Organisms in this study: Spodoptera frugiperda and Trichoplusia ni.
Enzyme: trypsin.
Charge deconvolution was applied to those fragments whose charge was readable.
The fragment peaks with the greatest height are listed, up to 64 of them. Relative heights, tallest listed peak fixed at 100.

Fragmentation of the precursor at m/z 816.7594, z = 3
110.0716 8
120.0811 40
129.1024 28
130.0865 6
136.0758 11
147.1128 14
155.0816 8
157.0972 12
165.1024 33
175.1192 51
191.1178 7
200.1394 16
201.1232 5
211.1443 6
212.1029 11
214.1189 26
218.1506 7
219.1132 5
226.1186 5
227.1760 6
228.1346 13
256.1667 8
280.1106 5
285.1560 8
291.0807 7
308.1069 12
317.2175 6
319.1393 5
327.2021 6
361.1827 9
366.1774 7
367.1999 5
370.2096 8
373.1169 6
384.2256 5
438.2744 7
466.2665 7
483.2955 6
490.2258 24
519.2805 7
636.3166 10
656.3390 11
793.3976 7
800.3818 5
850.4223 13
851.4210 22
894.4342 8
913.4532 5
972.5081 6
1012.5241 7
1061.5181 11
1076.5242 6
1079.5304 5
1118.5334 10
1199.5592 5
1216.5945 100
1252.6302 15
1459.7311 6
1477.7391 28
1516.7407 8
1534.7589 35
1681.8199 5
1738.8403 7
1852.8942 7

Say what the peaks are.
mz,ion
110.07,H immonium
120.08,F immonium
129.10,a2
130.09,y1-NH3
147.11,y1
157.10,b2
200.14,y2-H2O
201.12,y2-NH3
212.10,int(GPG)
218.15,y2
226.12,int(PGA)
256.17,b3
285.16,int(ING)
317.22,y3
319.14,int(NGF)
327.20,int(VNI)
370.21,b4
466.27,b5-NH3
483.30,b5
519.28,y5
656.34,y6
793.40,y7
894.43,y8
1252.63,y12
1459.73,y15-H2O
1477.74,y15
1516.74,y16-H2O
1534.76,y16
1681.82,y17
1738.84,y18
1852.89,y19

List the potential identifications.
GVVNIINGFGPGAGTSLTHHSDVAK, probability 99%

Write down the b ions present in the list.
b2, b3, b4 and b5.

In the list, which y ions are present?
y1, y2, y3, y5, y6, y7, y8, y12, y15, y16, y17, y18 and y19.